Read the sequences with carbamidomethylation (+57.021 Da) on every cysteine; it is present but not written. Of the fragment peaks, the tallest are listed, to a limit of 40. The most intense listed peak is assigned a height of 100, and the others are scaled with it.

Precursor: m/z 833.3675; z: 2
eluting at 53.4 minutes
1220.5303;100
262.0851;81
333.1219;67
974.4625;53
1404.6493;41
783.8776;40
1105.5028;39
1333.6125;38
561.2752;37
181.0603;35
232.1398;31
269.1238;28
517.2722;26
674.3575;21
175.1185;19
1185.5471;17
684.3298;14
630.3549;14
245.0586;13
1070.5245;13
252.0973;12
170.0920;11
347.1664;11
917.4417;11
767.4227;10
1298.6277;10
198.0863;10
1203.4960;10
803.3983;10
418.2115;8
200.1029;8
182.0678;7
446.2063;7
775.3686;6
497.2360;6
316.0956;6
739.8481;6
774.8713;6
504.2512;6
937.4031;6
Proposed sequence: NM(+15.99)AIDMGNEIGSQNR
Confidence in the match: 99%
PTMs: oxidation on M2; Monoisotopic mass: 1664.7247 Da; Backbone bonds with an ion: 11 of 14; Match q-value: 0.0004; Precursor neutral mass: 1664.720 Da; Stretches of unproven order: N1-M2, S12-N14
Identified fragments: 175.1185 is y1, 504.2512 is y4, 561.2752 is y5, 674.3575 is y6, 803.3983 is y7, 917.4417 is y8, 974.4625 is y9, 1105.5028 is y10, 1220.5303 is y11, 1333.6125 is y12, 1404.6493 is y13, 262.0851 is b2, 333.1219 is b3, 446.2063 is b4, 1203.4960 is y11-NH3, 198.0863 is b2-CH4SO, 245.0586 is b2-NH3, 269.1238 is b3-CH4SO, 316.0956 is b3-NH3, 497.2360 is b5-CH4SO, 418.2115 is a4

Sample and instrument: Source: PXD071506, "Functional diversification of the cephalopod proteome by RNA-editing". Species listed for the study: Homo sapiens and Doryteuthis pealeii. Digestion of the proteins employed trypsin. Spectra were recorded on Orbitrap Exploris 480 using HCD fragmentation.